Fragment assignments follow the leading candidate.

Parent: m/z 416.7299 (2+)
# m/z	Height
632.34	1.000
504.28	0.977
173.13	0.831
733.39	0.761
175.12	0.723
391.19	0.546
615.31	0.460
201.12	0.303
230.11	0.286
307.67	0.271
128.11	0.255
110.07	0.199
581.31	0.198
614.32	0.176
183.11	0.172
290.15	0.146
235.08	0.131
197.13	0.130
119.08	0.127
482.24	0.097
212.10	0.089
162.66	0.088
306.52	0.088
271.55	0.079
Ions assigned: 173.13 is a2; 175.12 is y1; 183.11 is b2-H2O; 201.12 is b2; 212.10 is internal TQ-H2O; 230.11 is internal TQ; 290.15 is y2; 307.67 is y5-H2O 2+; 391.19 is y3; 504.28 is y4; 614.32 is y5-H2O; 615.31 is y5-NH3; 632.34 is y5; 733.39 is y6
Matches:
- VTQLTDR, very high, 99%
PTMs: none | Elemental formula: C34H61N11O13 | Calculated monoisotopic mass: 831.4450 Da | Precursor error: +0.3 ppm | Source protein: Desmoplakin (DSP, P15924) | Location: 860-866 | Protein's organism: Homo sapiens | Observed mass: 831.445 Da

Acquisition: The biological source of the sample is Homo sapiens. Conditions of this sample: material: laser-microdissected kidney biopsy tissue (FFPE); clinical group: idiopathic nephrotic syndrome. Protease for the digest: trypsin. The measurements used Orbitrap Exploris 480 as the mass spectrometer and HCD for fragmentation.